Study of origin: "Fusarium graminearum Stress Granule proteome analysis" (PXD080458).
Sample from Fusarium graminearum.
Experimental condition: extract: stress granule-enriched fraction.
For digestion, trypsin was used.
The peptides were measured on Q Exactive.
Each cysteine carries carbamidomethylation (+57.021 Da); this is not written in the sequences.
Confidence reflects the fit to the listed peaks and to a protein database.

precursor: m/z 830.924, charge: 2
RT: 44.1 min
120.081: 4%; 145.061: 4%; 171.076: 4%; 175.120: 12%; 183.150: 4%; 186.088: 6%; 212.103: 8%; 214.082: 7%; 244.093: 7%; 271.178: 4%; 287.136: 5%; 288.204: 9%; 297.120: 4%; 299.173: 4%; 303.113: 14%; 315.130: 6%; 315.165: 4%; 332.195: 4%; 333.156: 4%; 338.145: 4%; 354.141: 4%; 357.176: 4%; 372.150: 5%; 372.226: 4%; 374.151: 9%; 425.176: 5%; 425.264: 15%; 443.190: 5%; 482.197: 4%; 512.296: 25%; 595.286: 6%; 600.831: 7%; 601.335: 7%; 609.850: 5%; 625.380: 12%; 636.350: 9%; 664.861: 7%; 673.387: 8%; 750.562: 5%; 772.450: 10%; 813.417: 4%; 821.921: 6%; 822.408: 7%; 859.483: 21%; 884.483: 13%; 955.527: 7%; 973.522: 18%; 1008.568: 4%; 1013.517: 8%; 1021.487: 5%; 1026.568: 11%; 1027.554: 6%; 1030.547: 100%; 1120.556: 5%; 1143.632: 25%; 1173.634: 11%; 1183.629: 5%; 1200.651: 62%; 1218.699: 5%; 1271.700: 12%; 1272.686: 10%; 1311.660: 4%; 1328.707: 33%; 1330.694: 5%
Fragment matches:
m/z 175.120: y1
m/z 288.204: y2
m/z 425.264: y3
m/z 512.296: y4
m/z 625.380: y5
m/z 772.450: y6
m/z 859.483: y7
m/z 973.522: y8
m/z 1030.547: y9
m/z 1143.632: y10
m/z 1200.651: y11
m/z 600.831: y11^2+
m/z 1271.700: y12
m/z 636.350: y12^2+
m/z 1328.707: y13
m/z 664.861: y13^2+
m/z 145.061: b2
m/z 271.178: y2-17
m/z 1013.517: y9-17
m/z 1183.629: y11-17
m/z 214.082: b3-18
m/z 315.130: b4-18
m/z 372.150: b5-18
m/z 443.190: b6-18
m/z 821.921: precursor-18^2+
m/z 822.408: precursor-17^2+
m/z 186.088: int. GAG
m/z 287.136: int. TGAG
m/z 299.173: int. GAGL
m/z 120.081: Imm-F
m/z 601.335: y11^2+ M+1
Possible sequences: {"GSSTGAGLGNSFLSHIR": 0.99}
Monoisotopic mass: 1659.8329 Da | Explained intensity: 70% | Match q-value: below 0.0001 | Neutral mass: 1659.833 Da | Residues whose order the peaks leave open: G1-S2, S3-T4